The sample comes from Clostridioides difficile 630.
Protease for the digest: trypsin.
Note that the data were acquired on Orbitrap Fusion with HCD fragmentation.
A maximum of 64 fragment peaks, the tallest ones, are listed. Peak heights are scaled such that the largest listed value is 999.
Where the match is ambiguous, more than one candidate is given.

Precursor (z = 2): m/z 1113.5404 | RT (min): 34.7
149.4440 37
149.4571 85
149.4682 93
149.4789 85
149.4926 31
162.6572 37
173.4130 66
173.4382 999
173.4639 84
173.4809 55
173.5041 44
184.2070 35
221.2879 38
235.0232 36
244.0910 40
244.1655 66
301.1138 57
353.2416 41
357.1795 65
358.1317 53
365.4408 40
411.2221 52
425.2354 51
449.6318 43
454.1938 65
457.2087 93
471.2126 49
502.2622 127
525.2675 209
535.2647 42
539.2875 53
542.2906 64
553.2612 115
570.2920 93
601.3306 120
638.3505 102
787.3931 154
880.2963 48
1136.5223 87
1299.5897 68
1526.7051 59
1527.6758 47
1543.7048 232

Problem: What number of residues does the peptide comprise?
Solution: 21 residues.

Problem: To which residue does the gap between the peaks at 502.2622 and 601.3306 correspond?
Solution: Gap of 99.0684 observed, consistent with residue mass 99.0684 for valine (V).

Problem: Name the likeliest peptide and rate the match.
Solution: LGGENVLPFYSFDGEVGNSPK, probability 99%

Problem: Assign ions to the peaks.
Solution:
ion	m/z
GGE internal	244.0910
y2	244.1655
GEN internal	301.1138
b4	357.1795
b5-NH3	454.1938
y5	502.2622
a6	542.2906
b6-NH3	553.2612
b6	570.2920
y6	601.3306
y8	787.3931
y11	1136.5223
y12	1299.5897
y14	1543.7048

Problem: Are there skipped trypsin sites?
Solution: Missed sites: 0.